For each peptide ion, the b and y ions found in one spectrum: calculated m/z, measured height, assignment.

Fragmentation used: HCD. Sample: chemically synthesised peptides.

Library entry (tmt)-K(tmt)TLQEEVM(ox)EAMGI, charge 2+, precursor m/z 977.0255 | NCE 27
817.447 : 100 = b10^2;
882.967 : 59 = b11^2;
781.929 : 37 = b9^2;
911.478 : 36 = b12^2;
717.407 : 12 = b8^2;
643.890 : 8 = b7^2;
1286.772 : 6 = b7;
594.355 : 4 = b6^2;
1187.704 : 4 = b6;
320.164 : 3 = y3;
587.428 : 3 = b1;
520.244 : 2 = y5;
667.279 : 2 = y6;
929.618 : 2 = b4;
1058.661 : 2 = b5;
189.123 : 1 = y2;
801.560 : 1 = b3;
1433.807 : 1 = b8

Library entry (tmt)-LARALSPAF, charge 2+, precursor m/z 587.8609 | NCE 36
334.176 : 100 = y3;
505.321 : 97 = b8^2;
421.276 : 61 = b6^2;
841.546 : 49 = b6;
832.468 : 47 = y8;
166.086 : 46 = y1;
469.803 : 39 = b7^2;
343.254 : 29 = b1;
421.208 : 25 = y4;
754.514 : 24 = b5;
377.760 : 22 = b5^2;
237.123 : 20 = y2;
321.218 : 17 = b4^2;
414.291 : 17 = b2;
1009.636 : 17 = b8;
570.393 : 10 = b3;
641.430 : 8 = b4;
761.430 : 7 = y7

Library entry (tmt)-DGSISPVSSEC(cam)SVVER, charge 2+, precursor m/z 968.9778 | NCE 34
689.367 : 100 = b5;
489.251 : 78 = b3;
1248.589 : 77 = y11;
345.197 : 74 = b1;
602.335 : 74 = b4;
175.119 : 67 = y1;
1335.621 : 58 = y12;
885.488 : 40 = b7;
749.361 : 27 = y6;
1592.758 : 27 = y15;
1052.468 : 25 = y9;
402.219 : 17 = b2;
972.520 : 15 = b8;
965.436 : 14 = y8;
1188.595 : 14 = b10;
403.230 : 13 = y3;
1448.705 : 11 = y13;
589.330 : 9 = y5;
304.162 : 8 = y2;
1762.837 : 8 = b15;
502.298 : 7 = y4;
1435.657 : 7 = b12;
878.404 : 6 = y7;
1059.552 : 6 = b9;
1535.737 : 6 = y14;
786.419 : 5 = b6;
1151.536 : 5 = y10;
1348.625 : 5 = b11;
1534.726 : 5 = b13;
1633.794 : 3 = b14

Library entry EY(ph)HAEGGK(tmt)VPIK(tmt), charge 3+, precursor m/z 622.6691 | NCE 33
586.413 : 100 = y3;
678.934 : 83 = y9^2;
578.895 : 70 = y7^2;
643.416 : 69 = y8^2;
640.797 : 52 = b9^2;
510.138 : 28 = b3;
376.276 : 27 = y1;
591.263 : 15 = b8^2;
581.176 : 11 = b4;
710.218 : 11 = b5;
550.384 : 9 = y6^2;
747.464 : 9 = y10^2;
521.873 : 8 = y5^2;
685.481 : 8 = y4;
293.710 : 4 = y3^2

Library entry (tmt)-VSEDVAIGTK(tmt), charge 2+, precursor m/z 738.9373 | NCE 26
660.340 : 100 = b4;
534.345 : 83 = y3;
817.534 : 70 = y6;
329.239 : 62 = b1;
718.466 : 46 = y5;
943.530 : 46 = b7;
830.446 : 43 = b6;
1148.636 : 42 = y9;
759.409 : 39 = b5;
647.429 : 34 = y4;
376.276 : 29 = y1;
545.313 : 21 = b3;
932.561 : 19 = y7;
477.323 : 15 = y2;
416.271 : 13 = b2;
1000.551 : 9 = b8;
1101.599 : 8 = b9;
1061.604 : 7 = y8

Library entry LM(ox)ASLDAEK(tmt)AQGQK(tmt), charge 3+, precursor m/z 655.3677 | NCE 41
376.276 : 100 = y1;
659.398 : 98 = y8^2;
561.356 : 80 = y3;
852.488 : 62 = y12^2;
261.127 : 59 = b2;
716.912 : 56 = y9^2;
760.451 : 43 = y5;
559.358 : 38 = y6^2;
816.970 : 33 = y11^2;
773.454 : 28 = y10^2;
332.164 : 27 = b3;
689.414 : 27 = y4;
623.880 : 23 = y7^2;
504.334 : 17 = y2

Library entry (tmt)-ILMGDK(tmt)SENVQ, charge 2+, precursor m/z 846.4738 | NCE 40
343.254 : 100 = b1;
759.427 : 63 = b5;
456.338 : 57 = b2;
723.905 : 38 = b9^2;
587.379 : 21 = b3;
666.883 : 20 = b8^2;
933.520 : 14 = y6;
147.076 : 11 = y1;
1105.569 : 11 = y8;
602.362 : 9 = b7^2;
558.846 : 8 = b6^2;
1349.693 : 7 = y10;
644.400 : 6 = b4;
1236.609 : 6 = y9;
773.439 : 4 = b10^2;
246.145 : 3 = y2

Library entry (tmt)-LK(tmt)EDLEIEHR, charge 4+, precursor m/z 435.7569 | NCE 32
472.794 : 100 = b4^2;
593.858 : 37 = b6^2;
529.337 : 25 = b5^2;
441.220 : 20 = y3;
312.178 : 19 = y2;
554.305 : 16 = y4;
175.119 : 9 = y1;
415.281 : 8 = b3^2;
350.760 : 7 = b2^2;
683.347 : 5 = y5;
277.656 : 3 = y4^2;
156.593 : 2 = y2^2;
650.400 : 2 = b7^2

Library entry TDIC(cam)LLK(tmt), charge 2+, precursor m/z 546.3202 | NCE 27
489.360 : 100 = y2;
376.276 : 70 = y1;
602.444 : 58 = y3;
762.474 : 47 = y4;
490.197 : 24 = b4;
217.082 : 19 = b2;
381.741 : 19 = y4^2;
330.166 : 17 = b3;
438.283 : 13 = y5^2;
603.281 : 12 = b5;
875.559 : 3 = y5;
716.365 : 2 = b6

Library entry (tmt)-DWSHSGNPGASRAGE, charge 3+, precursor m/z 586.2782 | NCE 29
507.236 : 100 = b7^2;
744.363 : 84 = y8;
372.685 : 49 = y8^2;
421.703 : 33 = b5^2;
378.187 : 31 = b4^2;
618.308 : 26 = b3;
647.311 : 25 = y7;
915.428 : 21 = y10;
450.214 : 19 = b6^2;
1002.460 : 18 = y11;
1013.464 : 12 = b7;
590.289 : 11 = y6;
858.406 : 10 = y9;
345.197 : 9 = b1;
755.367 : 9 = b4;
519.252 : 7 = y5;
570.263 : 7 = y12^2;
555.762 : 6 = b8^2;
531.276 : 4 = b2;
584.273 : 4 = b9^2;
148.060 : 3 = y1;
619.791 : 3 = b10^2;
205.082 : 2 = y2;
842.399 : 2 = b5;
899.421 : 2 = b6

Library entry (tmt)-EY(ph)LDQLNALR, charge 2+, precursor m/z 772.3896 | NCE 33
714.426 : 100 = y6;
830.353 : 85 = b4;
175.119 : 79 = y1;
958.412 : 23 = b5;
359.213 : 20 = b1;
473.283 : 18 = y4;
1185.539 : 16 = b7;
602.242 : 13 = b2;
586.367 : 12 = y5;
1369.660 : 12 = b9;
288.203 : 11 = y2;
1071.496 : 11 = b6;
715.327 : 8 = b3;
1256.576 : 8 = b8;
359.240 : 7 = y3;
829.453 : 7 = y7;
942.537 : 7 = y8

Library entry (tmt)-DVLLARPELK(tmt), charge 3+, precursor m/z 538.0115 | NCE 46
557.350 : 100 = b3;
444.266 : 72 = b2;
345.197 : 60 = b1;
715.455 : 49 = y4;
670.434 : 47 = b4;
376.276 : 41 = y1;
489.360 : 40 = y2;
618.402 : 16 = y3;
741.471 : 15 = b5;
634.419 : 13 = y9^2;
562.337 : 9 = b8^2;
449.290 : 6 = b6^2;
471.800 : 3 = y6^2;
528.342 : 3 = y7^2;
584.884 : 3 = y8^2;
942.593 : 3 = y6;
358.231 : 2 = y4^2

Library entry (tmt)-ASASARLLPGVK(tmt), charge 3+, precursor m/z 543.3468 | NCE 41
629.418 : 100 = y4;
387.227 : 37 = b6^2;
376.276 : 36 = y1;
532.366 : 28 = y3;
546.308 : 24 = b4;
315.213 : 16 = y4^2;
459.276 : 14 = b3;
617.346 : 13 = b5;
301.207 : 12 = b1;
388.239 : 12 = b2;
742.502 : 12 = y5;
664.417 : 9 = y11^2;
500.311 : 8 = b8^2;
443.769 : 7 = b7^2;
577.348 : 6 = b10^2;
855.586 : 5 = y6;
626.882 : 4 = b11^2;
999.615 : 4 = b8;
585.382 : 3 = y9^2;
620.901 : 3 = y10^2;
541.866 : 2 = y8^2;
773.447 : 2 = b6;
1153.689 : 2 = b10;
506.347 : 1 = y7^2;
548.837 : 1 = b9^2;
886.531 : 1 = b7;
1096.668 : 1 = b9;
1252.757 : 1 = b11

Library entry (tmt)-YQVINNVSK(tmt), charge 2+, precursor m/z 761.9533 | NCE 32
521.292 : 100 = b2;
620.361 : 87 = b3;
790.462 : 77 = y5;
463.308 : 70 = y2;
903.546 : 69 = y6;
393.234 : 64 = b1;
733.445 : 55 = b4;
961.530 : 42 = b6;
376.276 : 39 = y1;
1002.615 : 38 = y7;
1130.673 : 38 = y8;
1060.599 : 33 = b7;
676.419 : 32 = y4;
847.488 : 32 = b5;
562.376 : 26 = y3;
1147.631 : 15 = b8